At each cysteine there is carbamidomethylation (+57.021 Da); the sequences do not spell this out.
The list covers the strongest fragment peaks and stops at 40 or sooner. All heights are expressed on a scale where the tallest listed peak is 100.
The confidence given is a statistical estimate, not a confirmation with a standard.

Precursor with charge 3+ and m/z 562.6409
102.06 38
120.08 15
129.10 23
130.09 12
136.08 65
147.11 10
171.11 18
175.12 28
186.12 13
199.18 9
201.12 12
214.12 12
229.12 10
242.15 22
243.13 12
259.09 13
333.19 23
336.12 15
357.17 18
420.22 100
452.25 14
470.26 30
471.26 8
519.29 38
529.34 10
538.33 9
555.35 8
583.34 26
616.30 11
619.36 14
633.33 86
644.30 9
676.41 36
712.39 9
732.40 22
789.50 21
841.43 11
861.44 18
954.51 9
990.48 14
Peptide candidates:
1. LGALDILEEVNVSGTR	99%
PTMs: none; Molecular formula: C72H124N20O26; Mass error: +0.8 ppm; Explained intensity: 68%; Taxon: Homo sapiens
Ion assignments: y1 = 175.12 | y3 = 333.19 | y4 = 420.22 | y5 = 519.29 | y6 = 633.33 | y7 = 732.40 | y8 = 861.44 | y9 = 990.48 | b2 = 171.11 | b3 = 242.15 | b5 = 470.26 | b6 = 583.34 | b9 = 954.51 | y6-NH3 = 616.30 | b5-H2O = 452.25 | a6 = 555.35 | int VN-CO = 186.12 | int LD-CO = 201.12 | int VN = 214.12 | int LD = 229.12 | int LE = 243.13 | int EE = 259.09 | int GALD = 357.17 | immonium E = 102.06

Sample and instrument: The sample was taken from Homo sapiens. The sample: material: ejaculated spermatozoa. The protein sample was treated with trypsin for digestion. Fragmentation was carried out by HCD.